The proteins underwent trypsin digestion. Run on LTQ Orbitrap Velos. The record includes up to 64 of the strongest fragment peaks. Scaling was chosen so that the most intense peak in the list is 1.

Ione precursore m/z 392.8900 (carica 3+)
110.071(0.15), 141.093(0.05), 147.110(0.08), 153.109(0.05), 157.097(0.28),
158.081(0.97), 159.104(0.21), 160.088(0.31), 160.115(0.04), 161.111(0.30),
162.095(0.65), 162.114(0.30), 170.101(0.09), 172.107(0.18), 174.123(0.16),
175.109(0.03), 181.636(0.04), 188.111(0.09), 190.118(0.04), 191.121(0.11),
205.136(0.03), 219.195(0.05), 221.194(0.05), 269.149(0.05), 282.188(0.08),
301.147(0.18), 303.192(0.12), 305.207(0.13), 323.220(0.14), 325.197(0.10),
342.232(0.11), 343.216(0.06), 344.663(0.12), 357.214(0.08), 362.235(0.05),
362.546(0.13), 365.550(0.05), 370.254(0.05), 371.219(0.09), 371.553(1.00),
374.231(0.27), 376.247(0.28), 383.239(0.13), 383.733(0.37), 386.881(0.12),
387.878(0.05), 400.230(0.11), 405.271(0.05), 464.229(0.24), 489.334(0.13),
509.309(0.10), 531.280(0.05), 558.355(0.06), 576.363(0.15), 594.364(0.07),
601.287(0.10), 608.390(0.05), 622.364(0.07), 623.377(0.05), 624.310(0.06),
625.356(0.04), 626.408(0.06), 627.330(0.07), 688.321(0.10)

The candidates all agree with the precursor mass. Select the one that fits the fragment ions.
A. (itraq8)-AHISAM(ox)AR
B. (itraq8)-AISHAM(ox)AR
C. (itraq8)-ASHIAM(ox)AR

Answer: B
Looking at matched b and y ions, we get 3 for A, 9 for B and 3 for C.

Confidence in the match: 0.90
Peak assignments: 464.229 is y4, 601.287 is y5, 301.147 is y5^2, 688.321 is y6, 344.663 is y6^2, 376.247 is b1, 489.334 is b2, 576.363 is b3, 357.214 is b4^2, 400.230 is y4-CH4SO, 269.149 is y5-CH4SO^2, 558.355 is b3-H2O, 383.733 is b5-H2O^2, 371.553 is precursor-CH4SO^3, 386.881 is precursor-H2O^3, 110.071 is imm(H)